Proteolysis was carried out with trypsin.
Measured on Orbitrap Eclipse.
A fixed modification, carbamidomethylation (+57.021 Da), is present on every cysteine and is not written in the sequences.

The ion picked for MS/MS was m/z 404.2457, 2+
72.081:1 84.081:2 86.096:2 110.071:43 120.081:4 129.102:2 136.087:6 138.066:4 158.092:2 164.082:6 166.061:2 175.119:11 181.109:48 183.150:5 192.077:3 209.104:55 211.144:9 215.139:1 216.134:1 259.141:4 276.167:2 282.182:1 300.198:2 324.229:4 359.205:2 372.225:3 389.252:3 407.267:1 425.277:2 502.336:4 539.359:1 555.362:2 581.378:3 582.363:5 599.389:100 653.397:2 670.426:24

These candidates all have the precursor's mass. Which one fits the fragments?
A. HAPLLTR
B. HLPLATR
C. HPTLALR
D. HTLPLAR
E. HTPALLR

The peptide is HAPLLTR (A). Ion matches (b and y): 8 for A, 3 for B, 2 for C, 2 for D and 2 for E.

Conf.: 0.99
Annotation: 86.096 -> Imm-L/I, 110.071 -> Imm-H, 158.092 -> y_1-NH3, 175.119 -> y_1, 181.109 -> a_2, 183.150 -> int PL-CO, 209.104 -> b_2, 211.144 -> int PL, 215.139 -> int LT, 259.141 -> y_2-NH3, 276.167 -> y_2, 282.182 -> int APL, 300.198 -> y_5 2+, 324.229 -> int PLL, 372.225 -> y_3-NH3, 389.252 -> y_3, 425.277 -> int PLLT, 502.336 -> y_4, 581.378 -> y_5-H2O, 582.363 -> y_5-NH3, 599.389 -> y_5, 653.397 -> y_6-NH3, 670.426 -> y_6